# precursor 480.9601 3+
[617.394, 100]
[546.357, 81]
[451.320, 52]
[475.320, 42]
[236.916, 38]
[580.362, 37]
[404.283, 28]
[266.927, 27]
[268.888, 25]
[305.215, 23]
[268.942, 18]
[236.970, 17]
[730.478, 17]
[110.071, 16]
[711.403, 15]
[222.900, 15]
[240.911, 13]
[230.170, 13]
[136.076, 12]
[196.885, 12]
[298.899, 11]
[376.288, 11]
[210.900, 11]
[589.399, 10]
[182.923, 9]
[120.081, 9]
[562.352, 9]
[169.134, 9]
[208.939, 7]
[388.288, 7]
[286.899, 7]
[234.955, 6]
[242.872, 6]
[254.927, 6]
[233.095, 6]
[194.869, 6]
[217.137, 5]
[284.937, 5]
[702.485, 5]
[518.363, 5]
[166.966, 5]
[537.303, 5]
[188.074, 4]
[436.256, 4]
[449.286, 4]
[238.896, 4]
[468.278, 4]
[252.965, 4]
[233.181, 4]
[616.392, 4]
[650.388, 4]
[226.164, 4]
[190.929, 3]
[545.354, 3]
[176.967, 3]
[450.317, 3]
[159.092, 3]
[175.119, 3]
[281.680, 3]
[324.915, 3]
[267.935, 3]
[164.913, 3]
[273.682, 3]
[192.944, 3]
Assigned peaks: 226.16 (y1++), 281.68 (y2-H2O++), 305.22 (cleaved tag), 376.29 (a1), 404.28 (b1), 451.32 (y1), 475.32 (b2), 518.36 (a3), 546.36 (b3), 562.35 (y2-H2O), 580.36 (y2), 589.40 (a4), 617.39 (b4), 702.49 (a5), 711.40 (y3), 730.48 (b5)
Likeliest peptide: [TMTpro]-VAAALMEK[TMTpro]
Confidence in the match: 99%
PTMs: a TMTpro tag on the N-terminus and a TMTpro tag on K8 | Theoretical neutral mass: 1439.8667 Da | Intensity explained: 53% | Bonds covered: 7 of 7 | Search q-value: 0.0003 | Taxon: Homo sapiens

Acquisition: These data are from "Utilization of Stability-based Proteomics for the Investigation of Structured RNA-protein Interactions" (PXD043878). The sample material stems from Homo sapiens. Conditions of this sample: strain: LNCaP; material: nuclear lysate. Protease: trypsin. Mass spectrometer: Orbitrap Exploris 480. Fragmentation method: HCD.